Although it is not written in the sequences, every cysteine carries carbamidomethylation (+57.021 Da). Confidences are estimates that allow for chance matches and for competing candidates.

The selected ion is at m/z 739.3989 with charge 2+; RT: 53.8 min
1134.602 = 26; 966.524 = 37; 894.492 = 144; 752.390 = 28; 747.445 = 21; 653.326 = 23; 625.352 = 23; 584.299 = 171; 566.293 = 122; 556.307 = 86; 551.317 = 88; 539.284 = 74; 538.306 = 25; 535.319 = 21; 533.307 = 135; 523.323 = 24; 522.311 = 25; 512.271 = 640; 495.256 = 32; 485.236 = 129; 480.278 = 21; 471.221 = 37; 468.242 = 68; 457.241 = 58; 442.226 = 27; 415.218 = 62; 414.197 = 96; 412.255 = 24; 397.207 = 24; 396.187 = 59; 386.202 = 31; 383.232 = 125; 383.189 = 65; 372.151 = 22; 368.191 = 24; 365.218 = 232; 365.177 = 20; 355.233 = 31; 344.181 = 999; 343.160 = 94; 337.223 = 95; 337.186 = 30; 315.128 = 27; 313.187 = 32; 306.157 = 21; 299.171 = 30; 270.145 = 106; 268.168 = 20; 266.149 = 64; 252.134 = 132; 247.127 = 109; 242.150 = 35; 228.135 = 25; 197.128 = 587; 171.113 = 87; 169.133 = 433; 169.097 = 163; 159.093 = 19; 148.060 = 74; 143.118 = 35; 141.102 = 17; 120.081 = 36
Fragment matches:
148.06 y(1)
247.13 y(2)
344.18 y(3)
415.22 y(4)
512.27 y(5)
625.35 y(6)
894.49 y(9)
171.11 b(2)
228.14 b(3)
343.16 b(4)
414.20 b(5)
485.24 b(6)
584.30 b(7)
752.39 b(9)
966.52 b(11)
1134.60 b(13)
397.21 y(4)-H2O
396.19 b(5)-H2O
566.29 b(7)-H2O
143.12 a(2)
386.20 a(5)
457.24 a(6)
556.31 a(7)
141.10 internal PA-CO
169.10 internal PA
169.13 internal VP-CO
197.13 internal VP
242.15 internal AAV
252.13 internal PAT-H2O
266.15 internal PAP
270.15 internal PAT
315.13 internal GDAA
365.22 internal PAPV
480.28 internal PATIP
551.32 internal PATIPA
Candidate: GLGDAAVPATIPAPVE (firm, 99%)
Elemental formula: C66H108N16O22 | Mass error: +0.6 ppm | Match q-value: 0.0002 | Protein: Large ribosomal subunit protein bL21 (rplU, Q9ABB2) | Residues: 128-143 | Neutral mass: 1476.783 Da | Residues the ladder does not order: G1-L2, P8-A9

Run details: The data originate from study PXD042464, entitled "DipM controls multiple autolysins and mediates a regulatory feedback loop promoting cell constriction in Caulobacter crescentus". Sample origin: Caulobacter vibrioides. Proteins were proteolysed with trypsin. Acquisition details: instrument Q Exactive Plus, fragmentation HCD.